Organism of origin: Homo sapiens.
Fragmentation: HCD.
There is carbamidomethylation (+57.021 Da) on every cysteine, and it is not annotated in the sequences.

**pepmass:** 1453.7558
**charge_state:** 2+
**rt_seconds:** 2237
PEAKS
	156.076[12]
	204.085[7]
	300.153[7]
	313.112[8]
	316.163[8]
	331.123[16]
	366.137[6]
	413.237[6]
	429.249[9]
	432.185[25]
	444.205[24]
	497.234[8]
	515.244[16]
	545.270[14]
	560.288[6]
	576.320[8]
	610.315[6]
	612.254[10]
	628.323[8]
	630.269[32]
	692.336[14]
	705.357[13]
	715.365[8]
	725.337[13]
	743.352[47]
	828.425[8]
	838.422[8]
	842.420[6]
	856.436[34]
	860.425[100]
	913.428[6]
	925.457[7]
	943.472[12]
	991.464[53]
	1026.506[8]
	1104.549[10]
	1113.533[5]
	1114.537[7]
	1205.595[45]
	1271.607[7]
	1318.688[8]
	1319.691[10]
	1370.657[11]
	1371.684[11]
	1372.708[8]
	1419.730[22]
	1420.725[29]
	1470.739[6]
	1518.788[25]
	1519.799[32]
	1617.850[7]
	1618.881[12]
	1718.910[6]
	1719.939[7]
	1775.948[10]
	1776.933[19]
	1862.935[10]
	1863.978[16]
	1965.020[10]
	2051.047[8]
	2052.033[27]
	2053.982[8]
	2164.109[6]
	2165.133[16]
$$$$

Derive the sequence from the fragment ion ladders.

With a charge of 2+, the precursor at m/z 1453.7558 amounts to 2905.497 Da as a neutral molecule.

Reading the y ions from the C-terminus, with water plus a proton (19.018) as the start:
y1 156.076: +137.058 = H
y3 432.185: +276.109 = a gap, perhaps E + F
y4 545.270: +113.085 = L/I
y5 692.336: +147.066 = F
y7 860.425: +168.089 = a gap, perhaps A + P
y8 991.464: +131.039 = M
y9 1104.549: +113.085 = L/I
y10 1205.595: +101.046 = T
y11 1318.688: +113.093 = L/I
y12 1419.730: +101.042 = T
y13 1518.788: +99.058 = V
y14 1617.850: +99.062 = V
y15 1718.910: +101.060 = T
y? 2051.047: +332.137 = an unread stretch
Gap from the last y ion to MH+: 855.46 = an unread stretch

The b series is read from the N-terminus and starts from a proton (1.007):
b? 331.123: +330.116 = an unread stretch
b? 444.205: +113.082 = L/I
b? 515.244: +71.039 = A
b? 630.269: +115.025 = D
b? 743.352: +113.083 = L/I
b? 856.436: +113.084 = L/I
b? 943.472: +87.036 = S

Joining the ladders at b 943.472 and y 1718.910: 245.13 = an unread stretch

Combined: [gap 330.116]LADLLS[gap 245.13]TVVTLTLM[gap 168.089]FL[gap 276.109]H. These steps give only the mass of each gap. Any L could be I.

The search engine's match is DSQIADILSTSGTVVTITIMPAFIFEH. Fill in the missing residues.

- DSQ: calculated 330.118, observed 330.116
- TSG: calculated 245.101, observed 245.13
- PA: calculated 168.090, observed 168.089
- FE: calculated 276.111, observed 276.109
Whole peptide: calculated 2905.478 Da, measured 2905.497.

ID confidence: 90%
Peak identities: 156.076 = y1+ | 300.153 = int(IAD) | 313.112 = b3-H2O+ | 316.163 = int(PAF) | 331.123 = b3+ | 413.237 = int(IADI) | 429.249 = int(PAFI) | 432.185 = y3+ | 444.205 = b4+ | 497.234 = b5-H2O+ | 515.244 = b5+ | 545.270 = y4+ | 612.254 = b6-H2O+ | 630.269 = b6+ | 692.336 = y5+ | 705.357 = int(PAFIFE) | 725.337 = b7-H2O+ | 743.352 = b7+ | 838.422 = b8-H2O+ | 842.420 = y7-H2O+ | 856.436 = b8+ | 860.425 = y7+ | 925.457 = b9-H2O+ | 943.472 = b9+ | 991.464 = y8+ | 1026.506 = b10-H2O+ | 1104.549 = y9+ | 1113.533 = b11-H2O+ | 1114.537 = b11-H2O+ M+1 | 1205.595 = y10+ | 1271.607 = b13-H2O+ | 1318.688 = y11+ | 1319.691 = y11+ M+1 | 1419.730 = y12+ | 1420.725 = y12+ M+1 | 1518.788 = y13+ | 1519.799 = y13+ M+1 | 1617.850 = y14+ | 1718.910 = y15+ | 2051.047 = y19+ | 2164.109 = y20+